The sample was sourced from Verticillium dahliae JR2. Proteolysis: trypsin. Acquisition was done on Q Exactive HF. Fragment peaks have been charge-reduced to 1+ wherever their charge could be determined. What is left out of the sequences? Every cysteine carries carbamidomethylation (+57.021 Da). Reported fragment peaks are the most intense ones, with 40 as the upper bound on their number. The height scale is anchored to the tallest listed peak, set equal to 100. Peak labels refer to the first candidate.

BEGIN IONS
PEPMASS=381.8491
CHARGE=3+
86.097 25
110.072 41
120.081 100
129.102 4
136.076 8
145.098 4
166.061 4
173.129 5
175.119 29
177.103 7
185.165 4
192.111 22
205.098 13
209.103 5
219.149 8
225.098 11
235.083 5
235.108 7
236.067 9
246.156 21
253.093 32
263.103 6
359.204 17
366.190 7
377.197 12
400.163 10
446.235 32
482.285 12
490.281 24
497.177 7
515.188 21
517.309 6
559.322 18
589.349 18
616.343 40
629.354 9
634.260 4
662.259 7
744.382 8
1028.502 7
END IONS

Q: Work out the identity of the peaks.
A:
110.072 imm(H)
120.081 imm(F)
175.119 y1
192.111 y3(2+)
209.103 int HA
225.098 a2
235.083 b2-18
235.108 int FD-28
246.156 y2
253.093 b2
263.103 int FD
366.190 y3-17
400.163 b3
482.285 y4
497.177 b4-18
515.188 b4
629.354 y5
634.260 a5
662.259 b5
744.382 y6
1028.502 y8

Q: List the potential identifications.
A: DHFDFVHAR, 99%